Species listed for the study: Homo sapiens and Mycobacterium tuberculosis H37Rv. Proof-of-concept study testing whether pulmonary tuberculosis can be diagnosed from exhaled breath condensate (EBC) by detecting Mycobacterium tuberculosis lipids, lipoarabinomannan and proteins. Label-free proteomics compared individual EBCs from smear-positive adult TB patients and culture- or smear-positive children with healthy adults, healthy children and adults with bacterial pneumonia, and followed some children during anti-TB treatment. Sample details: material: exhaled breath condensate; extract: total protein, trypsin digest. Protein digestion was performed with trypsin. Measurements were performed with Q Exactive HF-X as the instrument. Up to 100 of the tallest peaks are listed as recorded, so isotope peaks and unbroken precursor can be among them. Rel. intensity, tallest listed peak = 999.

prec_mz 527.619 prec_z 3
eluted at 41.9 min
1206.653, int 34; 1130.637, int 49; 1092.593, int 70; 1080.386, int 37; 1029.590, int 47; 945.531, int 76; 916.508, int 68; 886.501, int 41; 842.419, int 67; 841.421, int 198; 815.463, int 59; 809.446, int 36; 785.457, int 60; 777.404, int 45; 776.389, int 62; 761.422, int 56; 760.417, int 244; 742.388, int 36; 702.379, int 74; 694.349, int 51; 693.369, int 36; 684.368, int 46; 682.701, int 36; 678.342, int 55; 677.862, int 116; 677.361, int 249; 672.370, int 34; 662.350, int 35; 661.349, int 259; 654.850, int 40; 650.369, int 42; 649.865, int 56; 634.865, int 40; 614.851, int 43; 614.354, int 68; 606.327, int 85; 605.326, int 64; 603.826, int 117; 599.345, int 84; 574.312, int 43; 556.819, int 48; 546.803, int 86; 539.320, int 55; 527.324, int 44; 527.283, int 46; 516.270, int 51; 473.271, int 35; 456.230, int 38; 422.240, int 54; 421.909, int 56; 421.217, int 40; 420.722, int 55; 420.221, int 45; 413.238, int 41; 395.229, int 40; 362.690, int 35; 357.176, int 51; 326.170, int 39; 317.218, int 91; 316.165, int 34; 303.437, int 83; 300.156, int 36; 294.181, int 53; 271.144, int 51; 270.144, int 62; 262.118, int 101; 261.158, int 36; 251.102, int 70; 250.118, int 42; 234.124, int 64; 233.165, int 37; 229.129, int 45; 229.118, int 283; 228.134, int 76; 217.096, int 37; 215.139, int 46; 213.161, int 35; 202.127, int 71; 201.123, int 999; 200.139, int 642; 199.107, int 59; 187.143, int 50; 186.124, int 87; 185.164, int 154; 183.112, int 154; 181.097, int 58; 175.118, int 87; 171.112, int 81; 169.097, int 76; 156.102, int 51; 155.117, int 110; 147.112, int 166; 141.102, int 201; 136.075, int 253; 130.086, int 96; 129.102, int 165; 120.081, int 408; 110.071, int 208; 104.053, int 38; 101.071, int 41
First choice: NIFNFK[Carbamidomethyl]VSQEGLK, good
Formula: C72H113N19O21; Calculated monoisotopic mass: 1579.8358 Da; Explained intensity: 34%; Backbone bonds with an ion: 9 of 12; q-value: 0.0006; Taxon: Homo sapiens; Neutral mass: 1579.835 Da
Peak annotations:
  147.11 y1+
  317.22 y3+
  574.31 y5+
  661.35 y6+
  760.42 y7+
  945.53 y8+
  473.27 y8++
  1092.59 y9+
  546.80 y9++
  1206.65 y10+
  603.83 y10++
  677.36 y11++
  228.13 b2+
  129.10 y1-H2O+
  130.09 y1-NH3+
  200.14 a2+
  300.16 int EGL
  101.07 imm(Q)
  120.08 imm(F)
  662.35 y6+ 13C
  677.86 y11++ 13C
  761.42 y7+ 13C